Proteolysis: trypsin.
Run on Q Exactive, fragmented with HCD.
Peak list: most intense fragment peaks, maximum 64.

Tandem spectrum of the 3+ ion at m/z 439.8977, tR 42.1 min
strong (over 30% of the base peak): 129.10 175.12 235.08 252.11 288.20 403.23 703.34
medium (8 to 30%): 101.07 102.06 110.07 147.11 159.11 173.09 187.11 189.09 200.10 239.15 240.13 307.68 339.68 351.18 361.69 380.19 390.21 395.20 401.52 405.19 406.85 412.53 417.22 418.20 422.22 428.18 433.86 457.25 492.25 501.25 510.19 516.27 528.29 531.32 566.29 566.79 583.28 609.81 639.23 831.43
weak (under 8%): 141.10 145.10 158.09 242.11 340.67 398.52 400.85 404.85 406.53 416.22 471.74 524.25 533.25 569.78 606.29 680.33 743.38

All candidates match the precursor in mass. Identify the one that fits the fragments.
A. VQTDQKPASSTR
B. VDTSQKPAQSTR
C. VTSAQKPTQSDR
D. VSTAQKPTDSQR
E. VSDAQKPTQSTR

D - VSTAQKPTDSQR.

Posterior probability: 99%
Interpreted peaks: 703.34 [y6+]; 175.12 [y1+]; 101.07 [Q immonium]; 609.81 [y11++]; 159.11 [a2+]; 187.11 [b2+]; 390.21 [y3+]; 566.79 [y10++ isotope]; 831.43 [y7+]; 566.29 [y10++]; 158.09 [y1-NH3+]; 471.74 [y8-NH3++]; 416.22 [y7++]; 606.29 [y5+]